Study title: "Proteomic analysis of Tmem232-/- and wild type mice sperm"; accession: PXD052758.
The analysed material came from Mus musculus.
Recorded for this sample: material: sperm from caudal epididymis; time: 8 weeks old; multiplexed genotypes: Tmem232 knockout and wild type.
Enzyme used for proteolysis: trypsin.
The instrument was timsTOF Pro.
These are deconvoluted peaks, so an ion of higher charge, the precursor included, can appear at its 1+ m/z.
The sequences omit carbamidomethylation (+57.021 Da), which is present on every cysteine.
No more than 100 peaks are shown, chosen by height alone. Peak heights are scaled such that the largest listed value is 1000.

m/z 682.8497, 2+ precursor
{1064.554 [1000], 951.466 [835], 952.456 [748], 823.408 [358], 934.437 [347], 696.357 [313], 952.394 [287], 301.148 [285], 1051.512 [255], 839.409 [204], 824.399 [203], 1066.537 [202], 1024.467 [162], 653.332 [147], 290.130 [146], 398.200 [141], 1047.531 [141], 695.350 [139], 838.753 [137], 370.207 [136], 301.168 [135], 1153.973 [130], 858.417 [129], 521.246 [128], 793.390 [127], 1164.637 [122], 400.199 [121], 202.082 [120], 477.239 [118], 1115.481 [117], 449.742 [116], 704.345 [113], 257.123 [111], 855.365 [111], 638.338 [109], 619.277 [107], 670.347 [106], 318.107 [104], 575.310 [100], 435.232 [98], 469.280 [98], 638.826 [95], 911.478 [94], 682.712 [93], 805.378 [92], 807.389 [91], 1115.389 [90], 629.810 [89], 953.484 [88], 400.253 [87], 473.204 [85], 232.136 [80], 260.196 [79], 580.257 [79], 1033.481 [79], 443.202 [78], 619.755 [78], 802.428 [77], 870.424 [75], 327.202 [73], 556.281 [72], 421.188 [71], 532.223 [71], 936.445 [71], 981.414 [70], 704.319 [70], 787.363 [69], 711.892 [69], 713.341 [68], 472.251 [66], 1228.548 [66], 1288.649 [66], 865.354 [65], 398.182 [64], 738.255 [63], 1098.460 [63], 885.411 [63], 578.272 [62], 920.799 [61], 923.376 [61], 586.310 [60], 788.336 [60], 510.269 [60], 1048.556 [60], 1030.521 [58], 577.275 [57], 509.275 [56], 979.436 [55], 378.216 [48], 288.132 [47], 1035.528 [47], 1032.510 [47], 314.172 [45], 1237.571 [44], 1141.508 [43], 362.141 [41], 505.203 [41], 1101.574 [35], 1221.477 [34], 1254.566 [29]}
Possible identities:
* SNVIQQWFSQK | 0.99
Modifications: none
Molecular formula: C62H93N17O18
Theoretical neutral mass: 1363.6884 Da
Explained intensity: 34%
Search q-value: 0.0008
Protein: CD109 antigen (Cd109, Q8R422)
Taxon: Mus musculus
Measured neutral mass: 1363.685 Da
Residues whose order the peaks leave open: S1-N2, F8-K11
Ion assignments:
| m/z | ion |
|---|---|
| 509.275 | y4 |
| 695.350 | y5 +W |
| 823.408 | y6 +Q |
| 951.466 | y7 +Q |
| 1064.554 | y8 +I |
| 202.082 | b2 +SN |
| 301.148 | b3 +V |
| 670.347 | b6 +IQQ |
| 934.437 | y7-NH3 |
| 1047.531 | y8-NH3 |
| 653.332 | b6-NH3 |
| 839.409 | b7-NH3 |
| 327.202 | int NVI |
| 370.207 | int IQQ |
| 421.188 | int WFS |
| 443.202 | int QQW |
| 469.280 | int VIQQ |